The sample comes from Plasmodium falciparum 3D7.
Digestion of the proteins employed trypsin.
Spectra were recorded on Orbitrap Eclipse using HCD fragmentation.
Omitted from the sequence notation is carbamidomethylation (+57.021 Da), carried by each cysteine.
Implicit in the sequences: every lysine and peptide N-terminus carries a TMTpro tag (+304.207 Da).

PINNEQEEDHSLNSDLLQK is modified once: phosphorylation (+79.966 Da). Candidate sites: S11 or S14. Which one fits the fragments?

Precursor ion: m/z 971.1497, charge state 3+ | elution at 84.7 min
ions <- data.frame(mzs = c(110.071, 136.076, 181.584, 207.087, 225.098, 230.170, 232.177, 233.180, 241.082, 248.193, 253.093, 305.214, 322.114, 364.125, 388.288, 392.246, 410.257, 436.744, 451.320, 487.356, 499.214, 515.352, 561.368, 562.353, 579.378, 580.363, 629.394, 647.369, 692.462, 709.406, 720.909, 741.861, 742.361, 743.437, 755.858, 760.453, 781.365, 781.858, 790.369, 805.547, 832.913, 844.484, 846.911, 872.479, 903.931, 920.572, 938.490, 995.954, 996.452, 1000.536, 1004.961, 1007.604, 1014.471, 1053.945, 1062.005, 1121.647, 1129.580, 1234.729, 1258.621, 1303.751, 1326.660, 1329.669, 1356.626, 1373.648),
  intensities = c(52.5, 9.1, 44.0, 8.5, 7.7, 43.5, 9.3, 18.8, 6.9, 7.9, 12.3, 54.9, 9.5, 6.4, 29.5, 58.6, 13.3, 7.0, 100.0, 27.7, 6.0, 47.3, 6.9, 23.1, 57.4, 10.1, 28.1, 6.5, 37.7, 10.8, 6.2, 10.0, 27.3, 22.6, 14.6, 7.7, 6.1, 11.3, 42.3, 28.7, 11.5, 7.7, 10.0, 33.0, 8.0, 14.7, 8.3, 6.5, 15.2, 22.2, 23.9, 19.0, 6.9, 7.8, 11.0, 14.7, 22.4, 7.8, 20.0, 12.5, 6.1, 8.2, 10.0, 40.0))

Take y6 at 1007.604, y7 at 1121.647 and y8 at 1234.729: this evidence fits S11 and not S14. Site assignment: S11 (PINNEQEEDHS[Phospho]LNSDLLQK).

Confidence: near certain, 99%
Peaks accounted for: 451.320 y1 | 579.378 y2 | 692.462 y3 | 805.547 y4 | 920.572 y5 | 1007.604 y6 | 1121.647 y7 | 1234.729 y8 | 515.352 b2 | 629.394 b3 | 743.437 b4 | 872.479 b5 | 1000.536 b6 | 1129.580 b7 | 1258.621 b8 | 1373.648 b9 | 755.858 b10^2+ | 1053.945 b15^2+ | 561.368 y2-H2O | 562.353 y2-NH3 | 1303.751 y9-H3PO4 | 720.909 y10-H3PO4^2+ | 1356.626 b9-NH3 | 790.369 b11-H3PO4^2+ | 846.911 b12-H3PO4^2+ | 903.931 b13-H3PO4^2+ | 1004.961 b15-H3PO4^2+ | 487.356 a2 | 844.484 a5 | 938.490 precursor-H3PO4^3+ | 225.098 DH-CO internal | 253.093 DH internal | 110.071 H immonium | 305.214 whole tag